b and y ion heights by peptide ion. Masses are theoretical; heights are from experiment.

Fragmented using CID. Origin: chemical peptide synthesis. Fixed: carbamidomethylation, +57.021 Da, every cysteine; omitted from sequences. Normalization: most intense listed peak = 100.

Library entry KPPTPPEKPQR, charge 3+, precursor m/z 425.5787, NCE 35
200.6188 [2] [y3^2]
226.1550 [3] [b2]
264.6663 [2] [y4^2]
377.7140 [6] [y6^2]
400.2303 [17] [y3]
426.2403 [1] [y7^2]
476.7642 [3] [y8^2]
525.2905 [28] [y9^2]
528.3253 [3] [y4]
573.8170 [100] [y10^2]
657.3679 [1] [y5]
747.4036 [3] [b7]
754.4206 [2] [y6]
851.4734 [2] [y7]

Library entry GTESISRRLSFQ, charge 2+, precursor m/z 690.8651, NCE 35
288.1190 [4] [b3]
375.1510 [21] [b4]
488.2351 [41] [b5]
544.2964 [20] [b10^2]
575.2672 [100] [b6]
611.8306 [1] [y10^2]
617.8306 [2] [b11^2]
662.3544 [7] [y11^2]
806.4631 [40] [y6]
893.4952 [19] [y7]
1006.5792 [9] [y8]
1087.5854 [6] [b10]
1234.6538 [6] [b11]

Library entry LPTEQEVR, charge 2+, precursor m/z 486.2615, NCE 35
175.1190 [3] [y1]
211.1441 [4] [b2]
274.1874 [19] [y2]
312.1918 [2] [b3]
381.1931 [6] [y6^2]
403.2299 [6] [y3]
429.7194 [100] [y7^2]
441.2344 [4] [b4]
531.2885 [13] [y4]
660.3311 [7] [y5]
698.3356 [10] [b6]
761.3788 [22] [y6]
797.4039 [2] [b7]
858.4316 [4] [y7]

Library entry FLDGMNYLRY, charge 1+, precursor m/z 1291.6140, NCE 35
614.3297 [1] [y4]
916.4346 [100] [y7]
1031.4615 [3] [y8]
1110.5400 [6] [b9]

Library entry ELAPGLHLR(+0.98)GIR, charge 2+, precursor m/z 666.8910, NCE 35
243.1339 [2] [b2]
314.1711 [2] [b3]
345.2245 [8] [y3]
376.7299 [1] [y6^2]
461.7827 [1] [y8^2]
502.3096 [18] [y4]
510.3091 [100] [y9^2]
545.8276 [28] [y10^2]
579.8351 [1] [b11^2]
581.3293 [5] [b6]
602.3697 [6] [y11^2]
615.3937 [6] [y5]
718.3882 [2] [b7]
752.4526 [11] [y6]
831.4723 [2] [b8]
865.5366 [2] [y7]
922.5581 [3] [y8]
988.5574 [2] [b9]
1019.6109 [17] [y9]
1090.6479 [2] [y10]
1158.6630 [3] [b11]

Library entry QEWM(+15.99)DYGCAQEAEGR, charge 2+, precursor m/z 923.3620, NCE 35
361.1830 [12] [y3]
432.2201 [22] [y4]
444.1878 [3] [b3]
561.2627 [29] [y5]
591.2231 [3] [b4]
689.3213 [75] [y6]
701.7717 [7] [y12^2]
706.2501 [8] [b5]
760.3584 [29] [y7]
794.8114 [56] [y13^2]
859.3327 [8] [y14^2]
869.3134 [14] [b6]
977.4105 [100] [y9]
1086.3656 [5] [b8]
1140.4739 [46] [y10]
1157.4027 [7] [b9]
1255.5007 [29] [y11]
1285.4612 [5] [b10]
1402.5361 [8] [y12]
1414.5038 [5] [b11]
1485.5409 [5] [b12]
1588.6155 [7] [y13]
1614.5835 [7] [b13]

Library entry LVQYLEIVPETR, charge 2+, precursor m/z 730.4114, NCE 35
276.1666 [6] [y2]
341.2183 [4] [b3]
405.2092 [2] [y3]
502.2620 [100] [y4]
504.2816 [5] [b4]
601.3304 [40] [y5]
617.3657 [13] [b5]
624.3351 [13] [y10^2]
714.4145 [19] [y6]
746.4083 [13] [b6]
843.4570 [29] [y7]
859.4924 [31] [b7]
956.5411 [9] [y8]
958.5608 [62] [b8]
1119.6045 [8] [y9]
1247.6631 [2] [y10]